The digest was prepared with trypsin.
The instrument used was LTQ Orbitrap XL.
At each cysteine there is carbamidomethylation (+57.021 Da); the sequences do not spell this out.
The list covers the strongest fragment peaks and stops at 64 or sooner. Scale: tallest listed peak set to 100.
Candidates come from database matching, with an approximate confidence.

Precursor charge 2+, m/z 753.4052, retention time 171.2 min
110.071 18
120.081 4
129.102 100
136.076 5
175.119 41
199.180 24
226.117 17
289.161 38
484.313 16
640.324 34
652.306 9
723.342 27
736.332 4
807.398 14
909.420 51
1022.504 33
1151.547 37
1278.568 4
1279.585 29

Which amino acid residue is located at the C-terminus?
Residue: arginine (R).

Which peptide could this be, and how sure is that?
  LIKELWAFTDNR: 99%

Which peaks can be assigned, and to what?
175.119 is y1 +R, 289.161 is y2 +N, 652.306 is y5 +FTD, 723.342 is y6 +A, 909.420 is y7 +W, 1022.504 is y8 +L, 1151.547 is y9 +E, 640.324 is y10 2+ +K, 484.313 is b4, 199.180 is a2, 120.081 is immonium F

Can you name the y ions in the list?
y1, y2, y5, y6, y7, y8, y9 and y10.

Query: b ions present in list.
b4.

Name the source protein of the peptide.
Nuclear transport factor 2 family protein (PP_2950, Q88IP9), residues 76 to 87.

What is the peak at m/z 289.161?
m/z 289.161 is due to y2, that is, the last 2 residues (NR), charge 1+.